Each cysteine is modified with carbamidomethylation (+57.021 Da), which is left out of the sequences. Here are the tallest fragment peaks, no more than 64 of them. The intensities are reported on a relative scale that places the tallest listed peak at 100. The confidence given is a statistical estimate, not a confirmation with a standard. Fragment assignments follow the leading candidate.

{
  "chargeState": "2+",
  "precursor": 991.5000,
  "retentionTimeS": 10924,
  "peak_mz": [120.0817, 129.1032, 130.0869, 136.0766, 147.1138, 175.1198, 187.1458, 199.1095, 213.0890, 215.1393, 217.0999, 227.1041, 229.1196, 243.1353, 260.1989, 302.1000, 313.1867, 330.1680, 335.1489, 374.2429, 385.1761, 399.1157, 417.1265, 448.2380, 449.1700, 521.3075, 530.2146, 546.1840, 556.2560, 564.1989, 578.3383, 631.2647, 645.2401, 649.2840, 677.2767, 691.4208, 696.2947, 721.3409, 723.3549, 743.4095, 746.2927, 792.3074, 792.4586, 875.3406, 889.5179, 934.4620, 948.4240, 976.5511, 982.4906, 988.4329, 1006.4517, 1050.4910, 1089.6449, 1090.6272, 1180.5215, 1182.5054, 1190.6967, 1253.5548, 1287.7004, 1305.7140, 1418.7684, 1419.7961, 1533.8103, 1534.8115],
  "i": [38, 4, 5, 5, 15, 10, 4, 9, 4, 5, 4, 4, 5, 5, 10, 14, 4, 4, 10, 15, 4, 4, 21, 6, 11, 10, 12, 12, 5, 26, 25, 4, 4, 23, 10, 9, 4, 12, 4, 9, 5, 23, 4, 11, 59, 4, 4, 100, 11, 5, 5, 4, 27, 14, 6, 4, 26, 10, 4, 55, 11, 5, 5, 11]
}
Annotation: y1 at 147.1138, y2 at 260.1989, y3 at 374.2429, y4 at 521.3075, y5 at 578.3383, y6 at 691.4208, y7 at 792.4586, y8 at 889.5179, y9 at 976.5511, y10 at 1089.6449, y11 at 1190.6967, y12 at 1305.7140, y13 at 1418.7684, y14 at 1533.8103, b4 at 449.1700, b5 at 564.1989, b6 at 677.2767, b7 at 792.3074, b9 at 1006.4517, y1-H2O at 129.1032, y1-NH3 at 130.0869, y12-H2O at 1287.7004, b5-H2O at 546.1840, b8-H2O at 875.3406, b9-H2O at 988.4329, a6 at 649.2840, p-H2O^2 at 982.4906, int(TI-CO) at 187.1458, int(PT) at 199.1095, int(TI) at 215.1393, int(DI) at 229.1196, int(N[+0.9840]GE) at 302.1000, int(IDT) at 330.1680, int(N[+0.9840]GED) at 417.1265, immonium F at 120.0817
Potential peptides:
1. FN[+0.9840]GEDIDTISPTLGFNIK	very strong
Mods: deamidation on N2 | Matched intensity: 78% | Neutral mass: 1980.985 Da

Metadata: The material is from Homo sapiens. Protease: trypsin. The method of fragmentation was HCD.